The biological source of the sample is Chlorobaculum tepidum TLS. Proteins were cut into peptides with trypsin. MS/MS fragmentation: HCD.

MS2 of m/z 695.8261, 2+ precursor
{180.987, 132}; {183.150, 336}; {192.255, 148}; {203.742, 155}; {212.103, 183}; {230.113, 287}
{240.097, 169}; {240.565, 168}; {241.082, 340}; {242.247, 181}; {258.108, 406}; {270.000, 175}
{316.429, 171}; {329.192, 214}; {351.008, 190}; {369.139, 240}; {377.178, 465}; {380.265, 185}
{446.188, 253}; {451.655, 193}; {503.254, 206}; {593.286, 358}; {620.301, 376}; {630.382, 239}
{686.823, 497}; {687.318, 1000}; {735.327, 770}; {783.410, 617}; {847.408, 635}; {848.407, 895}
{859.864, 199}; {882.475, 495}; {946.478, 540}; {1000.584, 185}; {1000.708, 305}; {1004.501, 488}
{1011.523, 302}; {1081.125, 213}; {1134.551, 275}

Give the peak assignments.
230.113 [a2]; 240.097 [b2-H2O]; 241.082 [b2-NH3]; 258.108 [b2]; 369.139 [b3-H2O]; 377.178 [y3]; 446.188 [internal-DKDS]; 620.301 [y5]; 686.823 [prec-H2O 2+]; 687.318 [prec-NH3 2+]; 735.327 [y6]; 848.407 [y7]; 1004.501 [y9]

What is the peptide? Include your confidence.
#1 QEEGVIDKDSDR (confidence 99%)

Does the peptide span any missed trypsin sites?
Cleavage was missed after K8, for a total of 1.

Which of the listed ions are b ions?
b2.

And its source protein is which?
Ribonuclease R (rnr, Q8KF23), residues 20 to 31.